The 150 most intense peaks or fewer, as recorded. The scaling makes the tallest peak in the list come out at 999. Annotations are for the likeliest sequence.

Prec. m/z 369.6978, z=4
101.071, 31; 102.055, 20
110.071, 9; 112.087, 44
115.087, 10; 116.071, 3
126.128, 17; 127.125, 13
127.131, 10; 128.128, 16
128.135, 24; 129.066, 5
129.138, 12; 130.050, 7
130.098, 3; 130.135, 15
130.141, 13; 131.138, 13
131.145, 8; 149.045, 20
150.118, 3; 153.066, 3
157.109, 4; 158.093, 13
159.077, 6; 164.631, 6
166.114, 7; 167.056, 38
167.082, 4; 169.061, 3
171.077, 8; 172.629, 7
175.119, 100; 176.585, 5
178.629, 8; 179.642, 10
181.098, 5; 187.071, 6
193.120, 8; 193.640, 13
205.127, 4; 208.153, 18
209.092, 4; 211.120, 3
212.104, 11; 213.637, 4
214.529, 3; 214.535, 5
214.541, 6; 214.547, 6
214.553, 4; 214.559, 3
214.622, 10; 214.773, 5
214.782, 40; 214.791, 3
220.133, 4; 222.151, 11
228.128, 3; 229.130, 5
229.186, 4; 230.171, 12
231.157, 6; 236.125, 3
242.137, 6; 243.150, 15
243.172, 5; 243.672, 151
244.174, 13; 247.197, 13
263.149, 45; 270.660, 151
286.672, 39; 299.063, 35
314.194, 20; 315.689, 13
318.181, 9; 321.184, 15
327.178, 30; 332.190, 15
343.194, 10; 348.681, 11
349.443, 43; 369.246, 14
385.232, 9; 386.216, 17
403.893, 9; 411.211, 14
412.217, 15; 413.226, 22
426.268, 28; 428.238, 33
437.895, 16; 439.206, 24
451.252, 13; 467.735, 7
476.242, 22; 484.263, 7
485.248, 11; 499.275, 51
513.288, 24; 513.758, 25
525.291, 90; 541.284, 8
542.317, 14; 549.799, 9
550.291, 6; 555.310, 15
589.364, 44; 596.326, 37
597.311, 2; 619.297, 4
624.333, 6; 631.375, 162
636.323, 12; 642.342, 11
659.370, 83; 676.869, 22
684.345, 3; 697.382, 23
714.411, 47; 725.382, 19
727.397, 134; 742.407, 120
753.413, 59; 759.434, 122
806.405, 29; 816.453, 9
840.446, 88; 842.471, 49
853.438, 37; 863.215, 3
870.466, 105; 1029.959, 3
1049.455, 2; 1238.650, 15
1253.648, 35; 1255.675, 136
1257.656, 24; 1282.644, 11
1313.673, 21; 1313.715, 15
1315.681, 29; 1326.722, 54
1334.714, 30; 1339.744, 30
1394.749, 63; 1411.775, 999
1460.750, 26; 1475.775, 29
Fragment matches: y1 175.119; y2++ 166.114; y4 542.317; b1++ 193.640; b2++ 222.151; b3++ 286.672; b4 659.370; b5 806.405; b6++ 467.735; y1-H2O 157.109; y1-NH3 158.093; y2-NH3 314.194; y3-NH3 428.238; y3-NH3++ 214.622; y4-NH3 525.291; y4-NH3++ 263.149; y5-NH3++ 327.178; y6-CH4SO 753.413; y7-CH4SO 840.446; b2-NH3 426.268; b2-NH3++ 213.637; b3-NH3 555.310; b4-NH3 642.342; b4-H2O++ 321.184; b5-CH4SO 742.407; b6-CH4SO 870.466; a4 631.375; prec 1475.775; Imm-Q 101.071; Imm-E 102.055; Imm-R-NH3 112.087; intact tag 230.171; tag reporter 126.128; tag reporter 127.125; tag reporter 127.131; tag reporter 128.128; tag reporter 128.135; tag reporter 129.138; tag reporter 130.135; tag reporter 130.141; tag reporter 131.138; tag reporter 131.145
Proposed peptide: (tmt)-RGESM(ox)QPNRR
Probability: 0.90
Modifications: a TMT 6/10/11-plex tag on the N-terminus and oxidation on M5; Chemical formula: C55[13C]4H103N22[15N]O19S; Calculated mass: 1474.7626 Da; Precursor mass error: -0.3 ppm; Matched intensity: 31%; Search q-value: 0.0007; Protein: Eukaryotic translation initiation factor 3 subunit G (EIF3G, O75821); Species: Homo sapiens; Precursor neutral mass: 1474.762 Da; Residues whose order the peaks leave open: P7-N8

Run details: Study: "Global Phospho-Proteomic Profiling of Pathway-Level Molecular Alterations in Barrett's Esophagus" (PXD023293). This sample is of Homo sapiens origin. Conditions of this sample: material: esophageal biopsy; multiplexed: Barrett's esophagus, paired adjacent normal and non-Barrett's control biopsies. Proteolysis: trypsin. The instrument in this experiment was Q Exactive HF-X. Fragment peaks have been charge-reduced to 1+ wherever their charge could be determined.